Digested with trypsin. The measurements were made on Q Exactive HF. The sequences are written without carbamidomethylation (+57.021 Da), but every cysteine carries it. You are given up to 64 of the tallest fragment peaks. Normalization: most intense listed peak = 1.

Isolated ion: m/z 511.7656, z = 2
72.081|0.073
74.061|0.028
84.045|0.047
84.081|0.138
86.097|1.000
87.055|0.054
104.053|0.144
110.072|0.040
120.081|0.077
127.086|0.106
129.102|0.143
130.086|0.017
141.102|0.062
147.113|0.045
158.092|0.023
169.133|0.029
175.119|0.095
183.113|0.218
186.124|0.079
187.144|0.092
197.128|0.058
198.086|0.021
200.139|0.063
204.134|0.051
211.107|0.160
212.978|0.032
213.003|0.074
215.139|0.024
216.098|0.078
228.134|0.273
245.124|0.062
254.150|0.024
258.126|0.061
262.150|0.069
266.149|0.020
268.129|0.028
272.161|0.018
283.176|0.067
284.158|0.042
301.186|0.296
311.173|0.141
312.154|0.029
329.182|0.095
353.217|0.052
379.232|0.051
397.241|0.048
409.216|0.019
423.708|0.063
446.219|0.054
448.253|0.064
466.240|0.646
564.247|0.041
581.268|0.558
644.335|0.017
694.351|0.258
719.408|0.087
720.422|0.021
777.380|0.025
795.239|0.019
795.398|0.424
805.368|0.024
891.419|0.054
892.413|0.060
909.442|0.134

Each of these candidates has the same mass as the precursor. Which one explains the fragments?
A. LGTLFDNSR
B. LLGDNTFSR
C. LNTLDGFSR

LNTLDGFSR, candidate C.

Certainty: 99%
Interpreted peaks: 74.061 (immonium T) | 86.097 (immonium L/I) | 87.055 (immonium N) | 120.081 (immonium F) | 158.092 (y(1)-NH3) | 175.119 (y(1)) | 187.144 (TL-CO internal) | 197.128 (TL-H2O internal) | 198.086 (NT-H2O internal) | 200.139 (a(2)) | 211.107 (b(2)-NH3) | 215.139 (TL internal) | 216.098 (NT internal) | 228.134 (b(2)) | 245.124 (y(2)-NH3) | 262.150 (y(2)) | 301.186 (a(3)) | 311.173 (b(3)-H2O) | 312.154 (b(3)-NH3) | 329.182 (b(3)) | 409.216 (y(3)) | 446.219 (y(8)-H2O^2+) | 466.240 (y(4)) | 581.268 (y(5)) | 694.351 (y(6)) | 795.398 (y(7)) | 892.413 (y(8)-NH3) | 909.442 (y(8))